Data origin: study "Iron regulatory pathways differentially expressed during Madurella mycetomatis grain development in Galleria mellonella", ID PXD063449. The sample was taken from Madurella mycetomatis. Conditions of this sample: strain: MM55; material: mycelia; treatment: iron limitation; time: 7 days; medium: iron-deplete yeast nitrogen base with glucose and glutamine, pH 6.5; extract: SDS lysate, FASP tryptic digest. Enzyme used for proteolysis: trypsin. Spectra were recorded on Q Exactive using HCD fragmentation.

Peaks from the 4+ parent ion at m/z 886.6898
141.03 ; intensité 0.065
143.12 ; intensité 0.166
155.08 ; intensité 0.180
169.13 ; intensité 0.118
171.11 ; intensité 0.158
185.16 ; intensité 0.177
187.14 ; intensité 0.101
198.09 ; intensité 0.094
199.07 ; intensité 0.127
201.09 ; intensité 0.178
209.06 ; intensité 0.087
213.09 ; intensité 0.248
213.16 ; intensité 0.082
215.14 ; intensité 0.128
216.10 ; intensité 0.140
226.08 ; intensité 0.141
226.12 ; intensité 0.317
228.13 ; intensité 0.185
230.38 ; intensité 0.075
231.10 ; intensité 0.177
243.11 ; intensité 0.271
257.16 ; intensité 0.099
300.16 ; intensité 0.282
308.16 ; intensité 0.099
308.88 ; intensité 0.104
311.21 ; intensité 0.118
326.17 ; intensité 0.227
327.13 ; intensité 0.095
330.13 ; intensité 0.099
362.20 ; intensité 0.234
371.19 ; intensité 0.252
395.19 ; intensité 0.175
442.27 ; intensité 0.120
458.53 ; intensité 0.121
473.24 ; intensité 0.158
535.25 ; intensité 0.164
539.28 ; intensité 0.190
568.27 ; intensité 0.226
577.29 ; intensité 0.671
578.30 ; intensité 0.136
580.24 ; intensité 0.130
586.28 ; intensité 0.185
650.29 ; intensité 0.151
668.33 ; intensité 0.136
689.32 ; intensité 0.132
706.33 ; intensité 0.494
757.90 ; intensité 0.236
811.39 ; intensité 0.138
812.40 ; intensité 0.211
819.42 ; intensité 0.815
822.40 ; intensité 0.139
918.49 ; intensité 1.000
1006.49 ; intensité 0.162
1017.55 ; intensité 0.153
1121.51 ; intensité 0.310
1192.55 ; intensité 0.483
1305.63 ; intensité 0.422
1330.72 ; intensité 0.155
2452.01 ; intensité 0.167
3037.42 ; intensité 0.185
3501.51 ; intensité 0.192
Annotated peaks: 918.49 [y8], 819.42 [y7], 577.29 [y5], 706.33 [y6], 226.12 [internal-PGA], 213.09 [b2-H2O], 362.20 [y3], 326.17 [b3-H2O], 568.27 [b5-H2O], 539.28 [internal-PGALAE], 586.28 [b5], 3037.42 [b28-NH3], 231.10 [b2], 473.24 [y4-NH3], 1330.72 [y12], 1017.55 [y9], 811.39 [b8], 330.13 [internal-AEE]
Proposed peptide: ETINQPGALAEEATYINHNFANQVVIESQSQK
Conf.: strong, 90%
Elemental formula: C153H239N43O54
Matched intensity: 44%
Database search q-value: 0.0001
Protein match: Eukaryotic translation initiation factor 3 subunit D (MMYC01_209418, A0A175VVV0)
Protein positions: 334-365